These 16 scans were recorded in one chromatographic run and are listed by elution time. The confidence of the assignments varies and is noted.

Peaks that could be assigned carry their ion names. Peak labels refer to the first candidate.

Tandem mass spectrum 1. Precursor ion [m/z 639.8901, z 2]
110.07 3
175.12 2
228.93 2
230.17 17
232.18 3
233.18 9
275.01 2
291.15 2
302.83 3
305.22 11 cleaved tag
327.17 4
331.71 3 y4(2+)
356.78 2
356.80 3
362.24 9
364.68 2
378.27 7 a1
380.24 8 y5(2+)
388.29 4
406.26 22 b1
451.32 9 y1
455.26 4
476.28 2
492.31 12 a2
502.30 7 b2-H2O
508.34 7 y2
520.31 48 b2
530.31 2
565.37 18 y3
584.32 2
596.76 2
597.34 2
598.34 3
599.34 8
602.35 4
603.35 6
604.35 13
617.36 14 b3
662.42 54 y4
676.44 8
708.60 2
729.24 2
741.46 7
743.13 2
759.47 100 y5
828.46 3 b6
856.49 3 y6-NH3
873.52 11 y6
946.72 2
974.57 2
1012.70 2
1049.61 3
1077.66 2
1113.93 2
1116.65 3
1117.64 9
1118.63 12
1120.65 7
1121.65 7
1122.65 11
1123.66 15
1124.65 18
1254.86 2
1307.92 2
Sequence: (+304.21)-TNPPGGK(+304.21)
Est. probability: 99%
Other candidates: -

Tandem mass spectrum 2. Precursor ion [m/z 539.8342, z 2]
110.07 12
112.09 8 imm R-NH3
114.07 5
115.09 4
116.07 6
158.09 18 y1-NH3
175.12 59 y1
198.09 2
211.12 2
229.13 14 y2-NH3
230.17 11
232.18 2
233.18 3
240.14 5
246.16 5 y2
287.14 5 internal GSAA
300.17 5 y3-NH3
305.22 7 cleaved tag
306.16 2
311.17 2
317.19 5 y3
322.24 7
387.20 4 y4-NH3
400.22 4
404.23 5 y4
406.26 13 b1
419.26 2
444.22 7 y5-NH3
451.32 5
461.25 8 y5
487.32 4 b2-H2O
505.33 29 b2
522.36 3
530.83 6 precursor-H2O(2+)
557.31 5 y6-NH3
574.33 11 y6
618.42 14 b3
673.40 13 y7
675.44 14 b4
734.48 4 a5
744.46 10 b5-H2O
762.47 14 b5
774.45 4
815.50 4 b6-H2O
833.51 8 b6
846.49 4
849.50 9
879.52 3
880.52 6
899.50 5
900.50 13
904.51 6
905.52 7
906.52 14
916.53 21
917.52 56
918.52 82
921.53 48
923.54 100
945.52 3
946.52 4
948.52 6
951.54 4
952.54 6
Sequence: (+304.21)-TVIGSAAR
Est. probability: 99%
Other candidates: -

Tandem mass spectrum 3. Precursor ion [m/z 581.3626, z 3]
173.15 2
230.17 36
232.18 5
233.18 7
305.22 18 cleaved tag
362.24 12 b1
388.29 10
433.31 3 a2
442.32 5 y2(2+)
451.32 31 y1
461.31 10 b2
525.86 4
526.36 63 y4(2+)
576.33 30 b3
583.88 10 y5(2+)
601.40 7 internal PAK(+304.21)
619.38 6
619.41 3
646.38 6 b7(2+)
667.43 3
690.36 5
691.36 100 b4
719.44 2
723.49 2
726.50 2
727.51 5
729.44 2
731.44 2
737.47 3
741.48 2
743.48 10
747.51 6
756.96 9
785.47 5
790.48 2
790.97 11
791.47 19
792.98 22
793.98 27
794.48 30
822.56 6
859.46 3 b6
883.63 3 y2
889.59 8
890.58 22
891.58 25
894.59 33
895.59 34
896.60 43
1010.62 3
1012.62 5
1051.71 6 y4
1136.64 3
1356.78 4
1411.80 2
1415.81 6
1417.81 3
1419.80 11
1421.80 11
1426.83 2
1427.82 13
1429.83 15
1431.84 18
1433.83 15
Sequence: (+304.21)-GVDDPAK(+304.21)K(+304.21)
Est. probability: 99%
Other candidates: -

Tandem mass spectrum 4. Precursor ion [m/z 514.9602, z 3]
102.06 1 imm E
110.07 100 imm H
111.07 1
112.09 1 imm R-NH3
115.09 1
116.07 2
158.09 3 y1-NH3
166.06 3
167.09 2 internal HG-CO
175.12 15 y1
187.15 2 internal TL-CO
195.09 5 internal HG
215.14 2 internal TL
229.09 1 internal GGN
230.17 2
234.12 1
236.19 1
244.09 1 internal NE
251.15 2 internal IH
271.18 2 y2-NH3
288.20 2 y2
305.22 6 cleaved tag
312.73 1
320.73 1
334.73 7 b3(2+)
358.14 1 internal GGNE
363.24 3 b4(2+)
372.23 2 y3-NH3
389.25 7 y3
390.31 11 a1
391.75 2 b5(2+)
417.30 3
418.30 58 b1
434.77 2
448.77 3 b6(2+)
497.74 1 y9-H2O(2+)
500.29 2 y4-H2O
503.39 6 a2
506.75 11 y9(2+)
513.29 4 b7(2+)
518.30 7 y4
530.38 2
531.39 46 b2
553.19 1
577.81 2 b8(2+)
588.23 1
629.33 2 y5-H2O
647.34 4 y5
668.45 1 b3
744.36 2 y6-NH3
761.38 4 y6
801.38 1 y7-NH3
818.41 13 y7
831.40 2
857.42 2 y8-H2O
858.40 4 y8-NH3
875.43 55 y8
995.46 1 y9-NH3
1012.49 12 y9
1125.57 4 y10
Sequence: (+304.21)-LIHGGNEETLR
Est. probability: 99%
Other candidates: -

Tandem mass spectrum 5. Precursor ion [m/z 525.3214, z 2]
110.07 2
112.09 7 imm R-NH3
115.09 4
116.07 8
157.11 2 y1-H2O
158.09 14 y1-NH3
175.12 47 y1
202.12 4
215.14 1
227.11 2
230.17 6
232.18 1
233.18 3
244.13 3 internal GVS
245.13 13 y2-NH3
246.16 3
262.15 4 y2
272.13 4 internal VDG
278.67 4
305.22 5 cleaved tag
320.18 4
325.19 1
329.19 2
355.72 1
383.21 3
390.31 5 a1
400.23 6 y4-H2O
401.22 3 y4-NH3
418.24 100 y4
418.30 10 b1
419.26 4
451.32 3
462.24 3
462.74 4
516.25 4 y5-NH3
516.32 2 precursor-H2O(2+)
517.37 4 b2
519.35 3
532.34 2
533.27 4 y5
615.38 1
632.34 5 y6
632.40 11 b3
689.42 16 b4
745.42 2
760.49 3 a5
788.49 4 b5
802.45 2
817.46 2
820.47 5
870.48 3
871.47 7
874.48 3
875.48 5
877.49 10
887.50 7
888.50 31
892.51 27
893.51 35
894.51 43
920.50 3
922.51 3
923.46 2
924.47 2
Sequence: (+304.21)-LVDGVSR
Est. probability: 99%
Other candidates: -

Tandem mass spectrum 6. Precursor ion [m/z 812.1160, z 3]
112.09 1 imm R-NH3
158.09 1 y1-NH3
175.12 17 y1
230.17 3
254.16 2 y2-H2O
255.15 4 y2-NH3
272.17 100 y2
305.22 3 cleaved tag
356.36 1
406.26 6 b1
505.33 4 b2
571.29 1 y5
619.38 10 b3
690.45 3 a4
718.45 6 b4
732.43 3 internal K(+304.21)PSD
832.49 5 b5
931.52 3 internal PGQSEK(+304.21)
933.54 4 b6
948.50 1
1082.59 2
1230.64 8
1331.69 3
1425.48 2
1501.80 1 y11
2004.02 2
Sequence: (+304.21)-TVNVNTPGQSEK(+304.21)PSDPR
Est. probability: 99%
Other candidates: -

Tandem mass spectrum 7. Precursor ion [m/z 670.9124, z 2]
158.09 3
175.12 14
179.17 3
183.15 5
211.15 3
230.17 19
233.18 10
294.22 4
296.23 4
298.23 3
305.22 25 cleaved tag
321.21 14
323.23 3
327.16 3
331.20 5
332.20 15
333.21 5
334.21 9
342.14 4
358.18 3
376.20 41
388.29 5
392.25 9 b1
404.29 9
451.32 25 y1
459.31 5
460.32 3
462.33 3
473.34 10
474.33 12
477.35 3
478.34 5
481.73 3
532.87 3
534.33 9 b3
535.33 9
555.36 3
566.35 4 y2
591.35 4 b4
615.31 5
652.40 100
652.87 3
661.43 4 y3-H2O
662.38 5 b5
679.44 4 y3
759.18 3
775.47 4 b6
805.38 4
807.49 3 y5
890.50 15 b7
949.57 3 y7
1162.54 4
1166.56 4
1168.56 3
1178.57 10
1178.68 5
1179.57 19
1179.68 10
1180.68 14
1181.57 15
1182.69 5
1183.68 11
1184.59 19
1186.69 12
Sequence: (+304.21)-SAAGALDK(+304.21)
Est. probability: 90%
Other candidates: -

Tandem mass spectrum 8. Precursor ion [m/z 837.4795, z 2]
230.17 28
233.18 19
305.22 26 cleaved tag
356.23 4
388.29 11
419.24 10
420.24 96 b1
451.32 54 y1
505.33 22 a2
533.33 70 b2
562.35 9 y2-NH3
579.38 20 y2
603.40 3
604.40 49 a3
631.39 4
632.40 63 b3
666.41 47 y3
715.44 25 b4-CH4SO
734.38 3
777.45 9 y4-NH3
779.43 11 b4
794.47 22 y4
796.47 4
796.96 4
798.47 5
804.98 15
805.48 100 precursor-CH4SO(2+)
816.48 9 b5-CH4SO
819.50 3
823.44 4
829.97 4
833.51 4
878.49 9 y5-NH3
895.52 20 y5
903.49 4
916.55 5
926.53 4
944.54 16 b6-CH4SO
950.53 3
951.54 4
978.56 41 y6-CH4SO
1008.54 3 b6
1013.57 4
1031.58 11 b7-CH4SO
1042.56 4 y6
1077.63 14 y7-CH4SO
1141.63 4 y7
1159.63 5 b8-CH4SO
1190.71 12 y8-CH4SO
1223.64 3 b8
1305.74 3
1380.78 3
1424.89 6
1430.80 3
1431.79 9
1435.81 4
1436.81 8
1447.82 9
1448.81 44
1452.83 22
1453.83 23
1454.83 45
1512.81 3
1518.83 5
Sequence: (+304.21)-DIVM(+15.99)TQSQK(+304.21)
Est. probability: 99%
Other candidates: -

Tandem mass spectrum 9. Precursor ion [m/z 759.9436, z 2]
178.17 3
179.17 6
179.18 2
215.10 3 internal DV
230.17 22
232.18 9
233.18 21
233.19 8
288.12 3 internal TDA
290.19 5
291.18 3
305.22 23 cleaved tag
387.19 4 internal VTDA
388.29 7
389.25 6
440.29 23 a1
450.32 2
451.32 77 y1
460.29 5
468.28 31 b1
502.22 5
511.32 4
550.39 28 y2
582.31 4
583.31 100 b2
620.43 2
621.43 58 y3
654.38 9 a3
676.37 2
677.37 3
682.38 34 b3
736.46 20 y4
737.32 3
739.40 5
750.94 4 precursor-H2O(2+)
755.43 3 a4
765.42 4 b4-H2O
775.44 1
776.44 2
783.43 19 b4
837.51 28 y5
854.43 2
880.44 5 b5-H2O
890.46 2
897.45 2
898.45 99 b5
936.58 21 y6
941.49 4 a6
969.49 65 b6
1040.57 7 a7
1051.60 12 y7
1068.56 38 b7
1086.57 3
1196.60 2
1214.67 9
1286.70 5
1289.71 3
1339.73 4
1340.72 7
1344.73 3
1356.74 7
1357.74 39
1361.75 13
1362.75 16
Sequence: (+304.21)-YDVTDAVK(+304.21)
Est. probability: 99%
Other candidates: -

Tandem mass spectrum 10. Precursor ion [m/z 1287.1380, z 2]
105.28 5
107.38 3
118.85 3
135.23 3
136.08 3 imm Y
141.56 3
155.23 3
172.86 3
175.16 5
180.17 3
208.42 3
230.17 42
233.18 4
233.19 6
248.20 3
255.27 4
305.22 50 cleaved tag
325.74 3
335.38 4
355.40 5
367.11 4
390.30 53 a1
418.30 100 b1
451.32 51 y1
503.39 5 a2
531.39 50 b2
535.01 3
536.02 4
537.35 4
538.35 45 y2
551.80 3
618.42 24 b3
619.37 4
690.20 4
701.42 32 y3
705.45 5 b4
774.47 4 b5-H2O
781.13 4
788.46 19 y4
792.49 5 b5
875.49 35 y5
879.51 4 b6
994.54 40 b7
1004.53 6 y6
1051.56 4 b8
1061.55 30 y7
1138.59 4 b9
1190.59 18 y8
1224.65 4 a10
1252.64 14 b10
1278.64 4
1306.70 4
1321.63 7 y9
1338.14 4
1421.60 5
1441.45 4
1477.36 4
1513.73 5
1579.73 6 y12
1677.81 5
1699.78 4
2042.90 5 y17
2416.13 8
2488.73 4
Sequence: (+304.21)-IISSSSDGSNMEGESSYSK(+304.21)
Est. probability: 99%
Other candidates: -

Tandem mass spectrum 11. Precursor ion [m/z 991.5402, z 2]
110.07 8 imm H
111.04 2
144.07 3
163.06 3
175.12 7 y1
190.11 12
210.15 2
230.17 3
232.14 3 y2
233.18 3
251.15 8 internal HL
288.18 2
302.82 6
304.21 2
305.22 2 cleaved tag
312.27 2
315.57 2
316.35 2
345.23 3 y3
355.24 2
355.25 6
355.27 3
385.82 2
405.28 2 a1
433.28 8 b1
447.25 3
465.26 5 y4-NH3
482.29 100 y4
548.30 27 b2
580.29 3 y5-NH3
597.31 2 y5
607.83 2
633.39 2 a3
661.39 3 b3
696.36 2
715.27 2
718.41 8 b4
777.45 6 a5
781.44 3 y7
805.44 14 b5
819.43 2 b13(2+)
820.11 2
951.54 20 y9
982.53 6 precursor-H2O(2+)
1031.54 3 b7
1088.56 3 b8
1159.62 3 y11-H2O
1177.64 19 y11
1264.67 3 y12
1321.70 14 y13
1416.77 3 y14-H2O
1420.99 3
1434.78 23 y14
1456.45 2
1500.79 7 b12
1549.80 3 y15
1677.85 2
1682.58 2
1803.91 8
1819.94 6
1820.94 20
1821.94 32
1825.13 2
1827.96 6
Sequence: (+304.21)-QDLGSPEGIALDHLGR
Est. probability: 99%
Other candidates: -

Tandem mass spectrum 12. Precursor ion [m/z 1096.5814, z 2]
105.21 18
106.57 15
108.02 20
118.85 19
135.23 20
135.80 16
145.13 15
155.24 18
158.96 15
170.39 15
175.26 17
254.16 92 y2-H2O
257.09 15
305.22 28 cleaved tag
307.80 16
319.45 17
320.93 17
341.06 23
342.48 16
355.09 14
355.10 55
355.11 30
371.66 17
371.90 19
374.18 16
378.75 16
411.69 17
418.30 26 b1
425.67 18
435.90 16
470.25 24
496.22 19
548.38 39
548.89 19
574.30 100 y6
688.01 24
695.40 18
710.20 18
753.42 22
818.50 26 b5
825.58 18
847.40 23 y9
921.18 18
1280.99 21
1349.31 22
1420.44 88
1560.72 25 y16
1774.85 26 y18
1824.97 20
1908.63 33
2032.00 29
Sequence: (+304.21)-LTLGEVGLEEASDTGSGPR
Est. probability: 90%
Other candidates: -

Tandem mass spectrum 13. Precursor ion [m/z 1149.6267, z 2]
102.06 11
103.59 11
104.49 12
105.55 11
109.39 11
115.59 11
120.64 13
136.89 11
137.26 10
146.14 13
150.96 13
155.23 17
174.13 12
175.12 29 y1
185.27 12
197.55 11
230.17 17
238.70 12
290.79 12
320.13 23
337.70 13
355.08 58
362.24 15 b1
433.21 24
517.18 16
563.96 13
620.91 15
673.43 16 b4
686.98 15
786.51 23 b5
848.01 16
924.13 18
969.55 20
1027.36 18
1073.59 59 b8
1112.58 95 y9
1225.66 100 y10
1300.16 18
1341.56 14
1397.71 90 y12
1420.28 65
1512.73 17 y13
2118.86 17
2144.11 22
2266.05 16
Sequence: (+304.21)-GPTLLDGDLPEQENVLQR
Est. probability: 90%
Other candidates: -

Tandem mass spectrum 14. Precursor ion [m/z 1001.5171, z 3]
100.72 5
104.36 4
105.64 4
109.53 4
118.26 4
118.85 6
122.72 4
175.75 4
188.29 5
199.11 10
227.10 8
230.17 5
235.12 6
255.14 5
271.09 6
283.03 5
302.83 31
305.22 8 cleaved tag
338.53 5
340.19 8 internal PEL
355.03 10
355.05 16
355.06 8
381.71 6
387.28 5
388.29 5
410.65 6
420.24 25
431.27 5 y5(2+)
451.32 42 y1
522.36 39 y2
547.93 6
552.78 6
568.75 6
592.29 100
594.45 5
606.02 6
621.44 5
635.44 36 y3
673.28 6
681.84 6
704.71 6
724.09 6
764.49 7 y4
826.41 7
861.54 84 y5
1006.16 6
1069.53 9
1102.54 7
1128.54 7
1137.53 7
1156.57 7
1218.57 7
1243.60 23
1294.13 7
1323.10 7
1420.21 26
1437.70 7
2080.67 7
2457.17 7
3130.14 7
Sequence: (+304.21)-M(+15.99)QVPTAEEM(+15.99)SSLTPESSPELAK(+304.21)
Est. probability: 60%
Other candidates: something unlisted (40%)

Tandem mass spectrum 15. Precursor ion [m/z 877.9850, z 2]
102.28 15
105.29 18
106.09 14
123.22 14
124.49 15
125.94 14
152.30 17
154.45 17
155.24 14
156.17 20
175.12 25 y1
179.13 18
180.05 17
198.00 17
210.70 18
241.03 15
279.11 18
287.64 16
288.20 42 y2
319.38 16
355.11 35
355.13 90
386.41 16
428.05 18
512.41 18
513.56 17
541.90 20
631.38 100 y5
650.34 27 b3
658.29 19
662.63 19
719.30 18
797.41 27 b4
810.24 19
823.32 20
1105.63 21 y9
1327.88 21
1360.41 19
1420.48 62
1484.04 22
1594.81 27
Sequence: (+304.21)-TEDFIVDTLELR
Est. probability: 90%
Other candidates: -

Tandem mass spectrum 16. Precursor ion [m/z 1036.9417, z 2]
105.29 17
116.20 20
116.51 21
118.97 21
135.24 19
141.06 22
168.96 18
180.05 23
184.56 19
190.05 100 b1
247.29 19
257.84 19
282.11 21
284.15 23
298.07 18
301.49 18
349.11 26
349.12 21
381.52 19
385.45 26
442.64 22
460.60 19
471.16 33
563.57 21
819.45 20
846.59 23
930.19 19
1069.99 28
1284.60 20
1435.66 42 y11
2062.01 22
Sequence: (+42.01)-M(+15.99)ETSMPEYYEVFGEFR
Est. probability: 45%
Other candidates: (+42.01)-METSM(+15.99)PEYYEVFGEFR (10%); something unlisted (45%)

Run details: Sample origin: Mus musculus. The study examines how protein solubility (the insoluble proteome) changes in mouse white adipose tissue with aging. Soluble and insoluble tissue fractions were labeled with 18-plex TMT, pooled into one mix, and analyzed as a series of basic pH reverse phase fractions. Experimental condition: run type: fraction series; material: white adipose tissue; fraction: basic pH reverse phase fraction 26. Peptides were generated by digestion with trypsin. Precursors were fragmented using HCD; instrument: Q Exactive HF.